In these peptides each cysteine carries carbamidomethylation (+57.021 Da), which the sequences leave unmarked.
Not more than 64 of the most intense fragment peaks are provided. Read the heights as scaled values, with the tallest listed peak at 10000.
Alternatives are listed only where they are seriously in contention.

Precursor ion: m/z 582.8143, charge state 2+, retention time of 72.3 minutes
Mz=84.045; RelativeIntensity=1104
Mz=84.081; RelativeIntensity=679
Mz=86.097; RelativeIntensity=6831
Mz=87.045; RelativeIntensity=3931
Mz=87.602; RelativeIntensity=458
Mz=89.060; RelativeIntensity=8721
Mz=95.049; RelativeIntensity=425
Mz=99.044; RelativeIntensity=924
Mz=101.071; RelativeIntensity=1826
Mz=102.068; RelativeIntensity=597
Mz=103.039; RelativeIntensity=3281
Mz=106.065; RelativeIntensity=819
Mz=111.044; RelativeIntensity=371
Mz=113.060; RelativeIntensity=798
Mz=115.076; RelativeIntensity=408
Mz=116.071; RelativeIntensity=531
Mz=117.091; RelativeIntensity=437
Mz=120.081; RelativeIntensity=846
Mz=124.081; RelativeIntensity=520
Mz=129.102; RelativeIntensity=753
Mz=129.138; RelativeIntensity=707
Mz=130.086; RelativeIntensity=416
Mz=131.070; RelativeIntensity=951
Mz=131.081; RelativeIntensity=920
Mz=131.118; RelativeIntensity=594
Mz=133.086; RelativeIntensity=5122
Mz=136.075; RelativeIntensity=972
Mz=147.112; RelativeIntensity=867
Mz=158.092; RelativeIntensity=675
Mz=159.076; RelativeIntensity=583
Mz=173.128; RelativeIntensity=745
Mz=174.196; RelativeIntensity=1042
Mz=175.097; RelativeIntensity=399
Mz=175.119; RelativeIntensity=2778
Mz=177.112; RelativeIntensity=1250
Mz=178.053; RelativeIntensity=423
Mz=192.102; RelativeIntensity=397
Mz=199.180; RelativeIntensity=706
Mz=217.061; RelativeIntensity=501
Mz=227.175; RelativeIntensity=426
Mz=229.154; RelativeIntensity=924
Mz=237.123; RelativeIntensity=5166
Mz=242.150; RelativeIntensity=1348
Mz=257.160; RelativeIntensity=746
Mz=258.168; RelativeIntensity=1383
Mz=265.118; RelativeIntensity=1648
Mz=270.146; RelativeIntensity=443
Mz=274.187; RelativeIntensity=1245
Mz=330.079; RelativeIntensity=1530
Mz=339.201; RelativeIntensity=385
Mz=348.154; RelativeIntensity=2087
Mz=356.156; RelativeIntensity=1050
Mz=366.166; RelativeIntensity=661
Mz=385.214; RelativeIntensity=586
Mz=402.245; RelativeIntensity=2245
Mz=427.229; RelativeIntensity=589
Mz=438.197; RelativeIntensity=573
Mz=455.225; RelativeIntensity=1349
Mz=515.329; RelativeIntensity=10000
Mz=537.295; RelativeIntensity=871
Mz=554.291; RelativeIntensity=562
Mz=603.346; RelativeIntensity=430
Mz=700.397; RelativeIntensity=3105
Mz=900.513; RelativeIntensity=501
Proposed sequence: TYTVPSGNVVK
Est. probability: 0.99
PTMs: none
Chemical formula: C52H85N13O17
Bond coverage: 5 of 10
From protein: Transcription elongation factor GreA (greA, A0R2X1)
Taxon: Mycolicibacterium smegmatis
Neutral mass: 1163.614 Da
Assigned peaks: immonium K-NH3 (84.081), y1-H2O (129.102), y1-NH3 (130.086), immonium Y (136.075), y1 (147.112), y2-NH3 (229.154), a2 (237.123), b2 (265.118), b3-H2O (348.154), b3 (366.166), y6 (603.346), y7 (700.397), y9 (900.513)

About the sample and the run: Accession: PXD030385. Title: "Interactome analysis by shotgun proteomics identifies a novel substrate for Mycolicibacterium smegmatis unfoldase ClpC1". Sampled organism(s): Mycolicibacterium smegmatis MC2 155. The sample: strain: MC2155; treatment: anti-FLAG co-immunoprecipitation. Enzyme used for proteolysis: trypsin. Note that the instrument was Q Exactive.